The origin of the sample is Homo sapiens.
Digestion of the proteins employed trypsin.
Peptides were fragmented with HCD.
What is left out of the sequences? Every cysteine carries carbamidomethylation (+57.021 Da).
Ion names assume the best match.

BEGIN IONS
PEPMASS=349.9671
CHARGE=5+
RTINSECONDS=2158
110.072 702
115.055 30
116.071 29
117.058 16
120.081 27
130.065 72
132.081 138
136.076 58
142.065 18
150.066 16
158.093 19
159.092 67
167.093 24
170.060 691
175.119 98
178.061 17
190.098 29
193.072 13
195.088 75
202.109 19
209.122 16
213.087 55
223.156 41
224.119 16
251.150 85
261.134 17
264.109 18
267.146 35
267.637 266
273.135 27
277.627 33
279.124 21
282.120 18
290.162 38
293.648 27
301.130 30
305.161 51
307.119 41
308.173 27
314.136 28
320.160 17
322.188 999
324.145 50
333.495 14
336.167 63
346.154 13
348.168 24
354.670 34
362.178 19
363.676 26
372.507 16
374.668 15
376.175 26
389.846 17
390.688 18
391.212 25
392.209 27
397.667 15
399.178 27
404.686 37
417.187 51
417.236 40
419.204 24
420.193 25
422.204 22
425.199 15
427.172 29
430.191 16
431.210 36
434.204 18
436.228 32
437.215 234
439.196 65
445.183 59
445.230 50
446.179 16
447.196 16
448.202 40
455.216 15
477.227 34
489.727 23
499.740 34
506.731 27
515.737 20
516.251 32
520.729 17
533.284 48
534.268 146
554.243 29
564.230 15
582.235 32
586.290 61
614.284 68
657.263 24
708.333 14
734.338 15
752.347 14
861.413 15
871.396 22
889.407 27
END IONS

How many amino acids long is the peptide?
Residue count: 14.

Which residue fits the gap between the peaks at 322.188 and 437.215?
The gap comes to 115.027. The residue that fits is asparagine (N) with deamidation, residue mass 115.027.

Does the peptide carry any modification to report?
Reportable modification: yes; deamidation on N12.

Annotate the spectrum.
[(110.072, "Imm-H"), (120.081, "Imm-F"), (136.076, "Imm-Y"), (158.093, "y1-NH3"), (159.092, "Imm-W"), (167.093, "internal GH-CO"), (175.119, "y1"), (195.088, "internal GH"), (213.087, "internal PN(deam)"), (223.156, "internal HL-CO"), (251.150, "internal HL"), (264.109, "internal HGS-H2O"), (267.637, "y4++"), (273.135, "internal YH-CO"), (282.120, "internal HGS"), (301.130, "internal YH"), (305.161, "y2-NH3"), (308.173, "internal HLG"), (322.188, "y2"), (324.145, "b2"), (336.167, "y5++"), (372.507, "y9+++"), (419.204, "y3-H2O"), (437.215, "y3"), (445.183, "internal HGSY"), (445.230, "internal HLGH"), (489.727, "y8++"), (534.268, "y4")]

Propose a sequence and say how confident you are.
{"WHLGHHGSYHPN(deam)FR": 0.99}

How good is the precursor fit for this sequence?
Theoretical m/z = 349.9667, thus error = +1.1 ppm.